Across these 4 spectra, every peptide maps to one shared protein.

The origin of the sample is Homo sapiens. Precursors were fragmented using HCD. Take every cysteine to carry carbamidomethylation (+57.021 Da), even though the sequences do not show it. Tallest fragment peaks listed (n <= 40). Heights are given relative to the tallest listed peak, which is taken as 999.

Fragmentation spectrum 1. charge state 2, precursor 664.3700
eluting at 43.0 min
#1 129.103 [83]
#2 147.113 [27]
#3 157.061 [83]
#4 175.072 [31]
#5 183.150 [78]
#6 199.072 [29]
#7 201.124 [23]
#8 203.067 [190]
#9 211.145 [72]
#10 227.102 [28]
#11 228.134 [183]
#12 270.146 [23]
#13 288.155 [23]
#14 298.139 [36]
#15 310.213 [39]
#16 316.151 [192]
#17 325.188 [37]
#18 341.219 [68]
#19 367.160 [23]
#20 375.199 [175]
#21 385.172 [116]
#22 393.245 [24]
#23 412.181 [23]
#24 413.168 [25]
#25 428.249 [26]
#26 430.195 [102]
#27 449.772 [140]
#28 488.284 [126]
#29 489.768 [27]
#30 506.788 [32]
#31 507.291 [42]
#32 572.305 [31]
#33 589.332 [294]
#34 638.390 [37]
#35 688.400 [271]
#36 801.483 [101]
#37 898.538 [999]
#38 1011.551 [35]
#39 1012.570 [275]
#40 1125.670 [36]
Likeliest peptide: SDLNPLVTLGGNK
Confidence: very likely, 90%
Peak annotations:
y1-H2O	129.103
y1	147.113
a2	175.072
internal PL-CO	183.150
internal VT	201.124
b2	203.067
internal PL	211.145
internal LN	228.134
a3	288.155
b3-H2O	298.139
internal PLV	310.213
b3	316.151
internal LNP	325.188
y4	375.199
b4-H2O	412.181
b4-NH3	413.168
b4	430.195
y9^2+	449.772
y5	488.284
y6-NH3	572.305
y6	589.332
y7	688.400
y8	801.483
y9	898.538
y11	1125.670

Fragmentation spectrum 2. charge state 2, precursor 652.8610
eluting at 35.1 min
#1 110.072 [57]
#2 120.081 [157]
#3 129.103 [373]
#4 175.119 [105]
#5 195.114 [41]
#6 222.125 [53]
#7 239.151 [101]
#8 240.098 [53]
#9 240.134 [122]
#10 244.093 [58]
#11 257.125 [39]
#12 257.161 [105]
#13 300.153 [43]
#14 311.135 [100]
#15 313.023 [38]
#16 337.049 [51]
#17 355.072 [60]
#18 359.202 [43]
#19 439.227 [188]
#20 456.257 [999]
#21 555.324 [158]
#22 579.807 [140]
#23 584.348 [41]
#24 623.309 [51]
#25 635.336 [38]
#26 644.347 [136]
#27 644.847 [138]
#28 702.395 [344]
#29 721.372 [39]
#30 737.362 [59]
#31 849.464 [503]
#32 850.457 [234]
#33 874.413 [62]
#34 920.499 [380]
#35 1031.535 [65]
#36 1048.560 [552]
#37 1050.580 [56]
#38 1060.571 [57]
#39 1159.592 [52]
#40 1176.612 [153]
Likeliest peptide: KQQAFFVPPSR
Confidence: near certain, 99%
Peak annotations:
Imm-F	120.081
y1	175.119
internal PP	195.114
b2-H2O	239.151
b2-NH3	240.134
internal QQ	257.125
b2	257.161
y3	359.202
b4-NH3	439.227
b4	456.257
y5	555.324
y10-H2O^2+	579.807
prec-NH3^2+	644.347
prec-NH3^2+ isotope	644.847
y6	702.395
b7	849.464
y8	920.499
y9-NH3	1031.535
y9	1048.560
y10-NH3	1159.592
y10	1176.612

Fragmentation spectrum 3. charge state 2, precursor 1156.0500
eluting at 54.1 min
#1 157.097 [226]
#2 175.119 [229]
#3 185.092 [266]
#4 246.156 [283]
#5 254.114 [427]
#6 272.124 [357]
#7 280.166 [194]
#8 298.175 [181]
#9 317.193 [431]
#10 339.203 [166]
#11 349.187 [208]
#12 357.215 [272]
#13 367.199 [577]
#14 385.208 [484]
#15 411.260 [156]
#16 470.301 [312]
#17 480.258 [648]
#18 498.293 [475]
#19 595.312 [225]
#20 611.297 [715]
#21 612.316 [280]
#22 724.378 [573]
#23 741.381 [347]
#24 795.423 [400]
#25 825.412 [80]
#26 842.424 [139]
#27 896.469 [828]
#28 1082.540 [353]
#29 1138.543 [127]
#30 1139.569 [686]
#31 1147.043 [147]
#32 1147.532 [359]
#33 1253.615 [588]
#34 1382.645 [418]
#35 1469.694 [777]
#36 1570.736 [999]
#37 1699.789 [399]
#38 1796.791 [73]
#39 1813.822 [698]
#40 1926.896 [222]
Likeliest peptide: SPSLLNETSENGWTALMYAAR
Confidence: near certain, 99%
Peak annotations:
a2	157.097
y1	175.119
b2	185.092
y2	246.156
b3-H2O	254.114
b3	272.124
internal PSL-H2O	280.166
internal PSL	298.175
y3	317.193
a4	357.215
b4-H2O	367.199
b4	385.208
internal PSLL	411.260
a5	470.301
y4	480.258
b5	498.293
b6-NH3	595.312
y5	611.297
y6	724.378
b7	741.381
y7	795.423
b8-NH3	825.412
b8	842.424
y8	896.469
y9	1082.540
y10	1139.569
prec-H2O^2+	1147.043
prec-NH3^2+	1147.532
y11	1253.615
y12	1382.645
y13	1469.694
y14	1570.736
y15	1699.789
y16-NH3	1796.791
y16	1813.822
y17	1926.896

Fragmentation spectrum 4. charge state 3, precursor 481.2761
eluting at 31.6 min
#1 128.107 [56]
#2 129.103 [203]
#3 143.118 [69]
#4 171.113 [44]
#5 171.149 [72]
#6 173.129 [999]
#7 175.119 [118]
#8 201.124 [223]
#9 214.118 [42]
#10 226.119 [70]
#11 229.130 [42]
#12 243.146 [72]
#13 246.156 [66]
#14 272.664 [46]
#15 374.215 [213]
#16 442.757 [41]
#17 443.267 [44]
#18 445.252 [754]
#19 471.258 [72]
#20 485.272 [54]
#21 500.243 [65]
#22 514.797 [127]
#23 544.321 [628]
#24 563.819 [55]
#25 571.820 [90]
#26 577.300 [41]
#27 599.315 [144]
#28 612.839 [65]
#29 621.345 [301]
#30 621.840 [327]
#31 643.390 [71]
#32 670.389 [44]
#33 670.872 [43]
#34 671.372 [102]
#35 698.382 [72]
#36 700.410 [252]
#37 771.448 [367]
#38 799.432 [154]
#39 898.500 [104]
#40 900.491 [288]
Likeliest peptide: [Carbamyl]-LKEKEAGVVAQAR
Confidence: near certain, 99%
Peak annotations:
a1	129.103
internal VA-CO	143.118
internal VA	171.113
y1	175.119
y2-NH3	229.130
y2	246.156
y5^2+	272.664
y3	374.215
y4	445.252
y10^2+	514.797
y5	544.321
y6	643.390
b5	671.372
y7	700.410
y8	771.448
b7	799.432
b8	898.500
y9	900.491

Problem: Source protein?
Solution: NAD-capped RNA hydrolase NUDT12 (NUDT12, Q9BQG2).

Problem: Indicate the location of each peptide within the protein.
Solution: SPSLLNETSENGWTALMYAAR (35-55), SDLNPLVTLGGNK (154-166), LKEKEAGVVAQAR (260-272), KQQAFFVPPSR (435-445).

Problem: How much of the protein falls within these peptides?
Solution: Sequence coverage is 13% (58 of 462 residues).